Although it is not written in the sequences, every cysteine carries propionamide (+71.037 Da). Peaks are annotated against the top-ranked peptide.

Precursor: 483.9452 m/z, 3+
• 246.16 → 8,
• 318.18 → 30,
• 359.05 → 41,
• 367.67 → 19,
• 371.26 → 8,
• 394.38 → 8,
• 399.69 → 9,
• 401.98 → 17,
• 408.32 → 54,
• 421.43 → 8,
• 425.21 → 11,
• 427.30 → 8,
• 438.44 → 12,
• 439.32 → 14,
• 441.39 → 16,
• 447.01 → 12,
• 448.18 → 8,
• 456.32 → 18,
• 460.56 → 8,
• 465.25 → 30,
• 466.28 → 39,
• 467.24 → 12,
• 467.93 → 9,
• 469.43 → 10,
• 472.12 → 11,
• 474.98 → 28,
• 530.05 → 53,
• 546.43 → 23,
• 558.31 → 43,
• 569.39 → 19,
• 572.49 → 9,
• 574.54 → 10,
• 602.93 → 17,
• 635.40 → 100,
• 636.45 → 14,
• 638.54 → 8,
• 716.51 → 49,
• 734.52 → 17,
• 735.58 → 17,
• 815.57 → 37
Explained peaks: 246.16 -> y2, 318.18 -> y5^2, 359.05 -> b7^2, 367.67 -> y6^2, 408.32 -> b8^2, 427.30 -> b4, 441.39 -> y7^2, 467.93 -> y8-18^2, 546.43 -> b10^2, 569.39 -> b6, 602.93 -> b11^2, 635.40 -> y5, 636.45 -> y5 13C, 638.54 -> b12^2, 716.51 -> b7, 734.52 -> y6, 815.57 -> b8
Rank 1: KINAAAFVFEIAR (99%)
Mods: none
Molecular formula: C68H108N18O17
Mass error: -0.1 ppm
Matched intensity: 54%
Backbone bonds with an ion: 7 of 12
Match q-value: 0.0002
Observed mass: 1448.814 Da
Residues whose order the peaks leave open: K1-A4, F9-E10

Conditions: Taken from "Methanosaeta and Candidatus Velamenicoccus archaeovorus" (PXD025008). The sample: run type: fraction series; organism: Methanosaeta and Candidatus Velamenicoccus archaeovorus (enrichment culture); material: cells; medium: methanogenic medium with limonene as carbon source; extract: 10 000 S pellet (10kS cells); fraction: gel slice 04. Peptides were generated by digestion with trypsin. Instrument used: LTQ Orbitrap Velos. Fragmentation used: CID. Fragments were measured at unit resolution, so match them within 0.5 m/z.